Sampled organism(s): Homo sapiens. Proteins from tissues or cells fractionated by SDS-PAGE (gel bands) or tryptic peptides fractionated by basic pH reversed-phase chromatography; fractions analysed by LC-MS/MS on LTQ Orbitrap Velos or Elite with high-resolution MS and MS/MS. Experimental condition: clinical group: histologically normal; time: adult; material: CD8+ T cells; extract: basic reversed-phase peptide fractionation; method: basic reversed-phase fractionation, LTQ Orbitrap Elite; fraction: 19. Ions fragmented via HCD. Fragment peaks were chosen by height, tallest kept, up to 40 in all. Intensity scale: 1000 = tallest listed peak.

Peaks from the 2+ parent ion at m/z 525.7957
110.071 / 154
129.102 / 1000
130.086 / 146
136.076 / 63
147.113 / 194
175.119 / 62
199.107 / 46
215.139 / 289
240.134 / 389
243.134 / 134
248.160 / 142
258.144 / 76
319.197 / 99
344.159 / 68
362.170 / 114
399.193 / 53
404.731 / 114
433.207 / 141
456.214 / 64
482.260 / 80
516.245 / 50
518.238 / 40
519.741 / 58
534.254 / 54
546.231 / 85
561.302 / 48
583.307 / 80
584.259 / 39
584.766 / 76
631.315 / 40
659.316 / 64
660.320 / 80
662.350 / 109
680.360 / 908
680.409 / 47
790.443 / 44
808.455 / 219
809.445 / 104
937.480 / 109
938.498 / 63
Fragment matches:
147.113 → y1
248.160 → y2
319.197 → y3
482.260 → y4
583.307 → y5
680.360 → y6
808.455 → y7
404.731 → y7++
243.134 → b2
129.102 → y1-H2O
130.086 → y1-NH3
662.350 → y6-H2O
790.443 → y7-H2O
215.139 → a2
199.107 → internal PT
240.134 → internal EK-H2O
258.144 → internal EK
344.159 → internal PTY-H2O
362.170 → internal PTY
433.207 → internal PTYA
534.254 → internal PTYAT
136.076 → imm(Y)
ID: IEKPTYATK [0.99]
Monoisotopic mass: 1049.5757 Da
Precursor error: +1.1 ppm
Matched intensity: 79%
Bond coverage: 7 of 8